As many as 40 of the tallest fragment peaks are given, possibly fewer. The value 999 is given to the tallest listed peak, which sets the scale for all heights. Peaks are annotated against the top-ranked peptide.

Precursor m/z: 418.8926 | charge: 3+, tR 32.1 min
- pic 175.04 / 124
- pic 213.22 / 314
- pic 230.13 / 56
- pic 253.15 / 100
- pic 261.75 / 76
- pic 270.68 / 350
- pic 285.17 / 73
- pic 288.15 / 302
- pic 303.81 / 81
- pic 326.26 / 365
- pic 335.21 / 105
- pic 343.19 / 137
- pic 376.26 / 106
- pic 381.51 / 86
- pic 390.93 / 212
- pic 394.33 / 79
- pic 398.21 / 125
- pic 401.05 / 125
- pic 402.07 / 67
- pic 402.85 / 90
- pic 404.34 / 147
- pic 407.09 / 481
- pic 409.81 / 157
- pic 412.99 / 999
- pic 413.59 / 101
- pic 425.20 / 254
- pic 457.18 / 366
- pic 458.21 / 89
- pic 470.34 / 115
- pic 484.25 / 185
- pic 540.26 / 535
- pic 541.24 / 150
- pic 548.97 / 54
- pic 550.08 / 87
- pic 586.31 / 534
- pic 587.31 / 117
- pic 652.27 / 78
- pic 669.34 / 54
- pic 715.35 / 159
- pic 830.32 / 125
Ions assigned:
175.04 y1 +R
288.15 y2 +L
425.20 y3 +H
213.22 y3++
540.26 y4 +D
270.68 y4++
669.34 y5 +E
335.21 y5++
343.19 b1 +(tmt)-I
586.31 b3 +NE
715.35 b4 +E
830.32 b5 +D
484.25 b6++ +H
261.75 y4-H2O++
652.27 y5-NH3
326.26 y5-H2O++
457.18 b2 or y7++
412.99 p-H2O+++
541.24 y4 M+1
587.31 b3 M+1
Possible identities: {"(tmt)-INEEDHLR": "99%"}
PTMs: a TMT 6/10/11-plex tag on the N-terminus; Chemical formula: C50[13C]4H88N15[15N]O18; Calculated mass: 1253.6567 Da; Error: -0.6 ppm; Matched intensity: 69%; Backbone bonds with an ion: 6 of 7; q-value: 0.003; Neutral mass: 1253.656 Da

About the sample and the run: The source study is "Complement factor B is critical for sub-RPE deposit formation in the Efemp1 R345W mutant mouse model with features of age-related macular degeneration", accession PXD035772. Species of origin: Mus musculus. Proteins were digested with trypsin. Measured on Orbitrap Fusion Lumos (CID). Fragment tolerance: 0.5 m/z.